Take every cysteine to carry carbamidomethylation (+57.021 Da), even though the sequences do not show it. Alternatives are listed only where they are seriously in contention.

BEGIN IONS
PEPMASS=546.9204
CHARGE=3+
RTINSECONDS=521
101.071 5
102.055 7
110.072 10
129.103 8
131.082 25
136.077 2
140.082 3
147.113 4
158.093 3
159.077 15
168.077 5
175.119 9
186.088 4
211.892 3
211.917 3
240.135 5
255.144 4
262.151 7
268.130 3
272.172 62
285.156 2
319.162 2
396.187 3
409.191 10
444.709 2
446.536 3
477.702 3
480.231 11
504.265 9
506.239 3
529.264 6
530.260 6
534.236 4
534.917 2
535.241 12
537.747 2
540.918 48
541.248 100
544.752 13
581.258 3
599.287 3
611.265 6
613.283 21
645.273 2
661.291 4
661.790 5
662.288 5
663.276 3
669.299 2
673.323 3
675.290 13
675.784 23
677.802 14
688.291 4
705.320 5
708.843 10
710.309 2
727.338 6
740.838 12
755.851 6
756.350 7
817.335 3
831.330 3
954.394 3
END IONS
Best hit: QGVEHEASRDEEPR
Certainty: confident
Molecular formula: C65H103N23O27 | Calculated monoisotopic mass: 1637.7394 Da | Intensity explained: 74% | Species: Homo sapiens | Observed mass: 1637.739 Da
Peak annotations: 101.071 (a1) | 102.055 (Imm-E) | 110.072 (Imm-H) | 131.082 (internal AS-CO) | 158.093 (a2) | 159.077 (internal AS) | 168.077 (b2-H2O) | 175.119 (y1) | 186.088 (b2) | 255.144 (y2-NH3) | 268.130 (b3-NH3) | 272.172 (y2) | 285.156 (b3) | 396.187 (b4-H2O) | 444.709 (y7++) | 480.231 (y8++) | 530.260 (y4) | 534.236 (b5-NH3) | 540.918 (p-H2O+++) | 541.248 (p-NH3+++) | 544.752 (y9++) | 611.265 (b11-NH3++) | 613.283 (y10++) | 662.288 (b6-H2O) | 663.276 (b6-NH3) | 675.290 (b12-H2O++) | 675.784 (b12-NH3++) | 677.802 (y11++) | 727.338 (y12++) | 755.851 (y13++) | 756.350 (y13++ isotope)

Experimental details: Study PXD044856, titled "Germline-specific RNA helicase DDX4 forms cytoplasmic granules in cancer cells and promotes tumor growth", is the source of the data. Material from Homo sapiens was analysed. Sample details: treatment: anti-DDX4 immunoprecipitation; extract: immunoprecipitate. Proteolysis was carried out with trypsin. Instrument: LTQ Orbitrap Elite; fragmentation: HCD.